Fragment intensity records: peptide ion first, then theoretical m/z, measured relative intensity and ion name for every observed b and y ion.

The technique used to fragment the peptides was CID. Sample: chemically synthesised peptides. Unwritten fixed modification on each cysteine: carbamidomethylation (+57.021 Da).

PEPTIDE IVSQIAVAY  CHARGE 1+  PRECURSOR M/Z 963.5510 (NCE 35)
Mz = 300.192; intensity = 7; annotation = b(3)
Mz = 352.187; intensity = 3; annotation = y(3)
Mz = 423.224; intensity = 6; annotation = y(4)
Mz = 428.250; intensity = 25; annotation = b(4)
Mz = 536.308; intensity = 19; annotation = y(5)
Mz = 541.334; intensity = 84; annotation = b(5)
Mz = 612.372; intensity = 161; annotation = b(6)
Mz = 664.366; intensity = 18; annotation = y(6)
Mz = 711.440; intensity = 549; annotation = b(7)
Mz = 751.398; intensity = 30; annotation = y(7)
Mz = 782.477; intensity = 999; annotation = b(8)
Mz = 850.467; intensity = 9; annotation = y(8)

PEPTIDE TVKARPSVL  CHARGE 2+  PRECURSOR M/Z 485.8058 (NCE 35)
Mz = 200.631; intensity = 2; annotation = b(4) 2+
Mz = 201.123; intensity = 61; annotation = b(2)
Mz = 231.170; intensity = 11; annotation = y(2)
Mz = 286.182; intensity = 4; annotation = y(5) 2+
Mz = 318.202; intensity = 2; annotation = y(3)
Mz = 321.700; intensity = 3; annotation = y(6) 2+
Mz = 327.208; intensity = 5; annotation = b(6) 2+
Mz = 329.218; intensity = 20; annotation = b(3)
Mz = 370.724; intensity = 43; annotation = b(7) 2+
Mz = 385.748; intensity = 999; annotation = y(7) 2+
Mz = 400.255; intensity = 33; annotation = b(4)
Mz = 415.255; intensity = 75; annotation = y(4)
Mz = 420.259; intensity = 213; annotation = b(8) 2+
Mz = 435.282; intensity = 76; annotation = y(8) 2+
Mz = 556.357; intensity = 93; annotation = b(5)
Mz = 571.356; intensity = 76; annotation = y(5)
Mz = 642.393; intensity = 345; annotation = y(6)
Mz = 653.409; intensity = 1; annotation = b(6)
Mz = 740.441; intensity = 11; annotation = b(7)
Mz = 770.488; intensity = 438; annotation = y(7)
Mz = 839.510; intensity = 28; annotation = b(8)
Mz = 869.557; intensity = 3; annotation = y(8)

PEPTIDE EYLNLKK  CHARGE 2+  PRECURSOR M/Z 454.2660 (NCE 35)
Mz = 147.113; intensity = 164; annotation = y(1)
Mz = 275.208; intensity = 262; annotation = y(2)
Mz = 293.113; intensity = 162; annotation = b(2)
Mz = 308.213; intensity = 93; annotation = y(5) 2+
Mz = 388.292; intensity = 283; annotation = y(3)
Mz = 389.745; intensity = 679; annotation = y(6) 2+
Mz = 406.197; intensity = 31; annotation = b(3)
Mz = 502.335; intensity = 497; annotation = y(4)
Mz = 520.240; intensity = 33; annotation = b(4)
Mz = 615.419; intensity = 999; annotation = y(5)
Mz = 633.324; intensity = 139; annotation = b(5)
Mz = 761.419; intensity = 186; annotation = b(6)
Mz = 778.482; intensity = 28; annotation = y(6)

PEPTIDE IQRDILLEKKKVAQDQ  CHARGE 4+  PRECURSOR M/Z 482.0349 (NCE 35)
Mz = 147.076; intensity = 14; annotation = y(1)
Mz = 242.150; intensity = 7; annotation = b(2)
Mz = 257.143; intensity = 39; annotation = b(4) 2+
Mz = 262.103; intensity = 6; annotation = y(2)
Mz = 313.685; intensity = 35; annotation = b(5) 2+
Mz = 315.522; intensity = 1; annotation = y(8) 3+
Mz = 370.227; intensity = 38; annotation = b(6) 2+
Mz = 370.561; intensity = 38; annotation = b(9) 3+
Mz = 396.231; intensity = 7; annotation = y(10) 3+
Mz = 398.251; intensity = 8; annotation = b(3)
Mz = 408.732; intensity = 6; annotation = y(7) 2+
Mz = 426.769; intensity = 10; annotation = b(7) 2+
Mz = 433.926; intensity = 17; annotation = y(11) 3+
Mz = 455.957; intensity = 14; annotation = b(11) 3+
Mz = 461.199; intensity = 8; annotation = y(4)
Mz = 471.621; intensity = 46; annotation = y(12) 3+
Mz = 488.980; intensity = 2; annotation = b(12) 3+
Mz = 491.290; intensity = 8; annotation = b(8) 2+
Mz = 509.963; intensity = 1; annotation = y(13) 3+
Mz = 512.659; intensity = 8; annotation = b(13) 3+
Mz = 513.278; intensity = 83; annotation = b(4)
Mz = 537.301; intensity = 23; annotation = y(9) 2+
Mz = 555.338; intensity = 84; annotation = b(9) 2+
Mz = 555.345; intensity = 84; annotation = b(14) 3+
Mz = 561.997; intensity = 47; annotation = y(14) 3+
Mz = 593.843; intensity = 999; annotation = y(10) 2+
Mz = 604.683; intensity = 135; annotation = y(15) 3+
Mz = 619.385; intensity = 7; annotation = b(10) 2+
Mz = 626.362; intensity = 83; annotation = b(5)
Mz = 650.385; intensity = 75; annotation = y(11) 2+
Mz = 683.432; intensity = 4; annotation = b(11) 2+
Mz = 688.362; intensity = 3; annotation = y(6)
Mz = 706.927; intensity = 15; annotation = y(12) 2+
Mz = 732.967; intensity = 1; annotation = b(12) 2+
Mz = 739.446; intensity = 28; annotation = b(6)
Mz = 764.441; intensity = 5; annotation = y(13) 2+
Mz = 816.457; intensity = 4; annotation = y(7)
Mz = 842.491; intensity = 1; annotation = y(14) 2+
Mz = 852.530; intensity = 5; annotation = b(7)
Mz = 906.521; intensity = 1; annotation = y(15) 2+
Mz = 944.552; intensity = 1; annotation = y(8)
Mz = 981.573; intensity = 4; annotation = b(8)
Mz = 1073.595; intensity = 1; annotation = y(9)
Mz = 1109.668; intensity = 1; annotation = b(9)

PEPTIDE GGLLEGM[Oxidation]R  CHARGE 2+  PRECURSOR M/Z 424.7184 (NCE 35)
Mz = 175.119; intensity = 36; annotation = y(1)
Mz = 228.134; intensity = 327; annotation = b(3)
Mz = 254.613; intensity = 3; annotation = y(4) 2+
Mz = 311.155; intensity = 177; annotation = y(5) 2+
Mz = 322.154; intensity = 33; annotation = y(2)
Mz = 341.218; intensity = 443; annotation = b(4)
Mz = 367.697; intensity = 161; annotation = y(6) 2+
Mz = 379.176; intensity = 722; annotation = y(3)
Mz = 396.208; intensity = 131; annotation = y(7) 2+
Mz = 470.261; intensity = 378; annotation = b(5)
Mz = 508.218; intensity = 999; annotation = y(4)
Mz = 527.282; intensity = 16; annotation = b(6)
Mz = 621.302; intensity = 491; annotation = y(5)
Mz = 674.318; intensity = 28; annotation = b(7)
Mz = 734.387; intensity = 7; annotation = y(6)
Mz = 791.408; intensity = 3; annotation = y(7)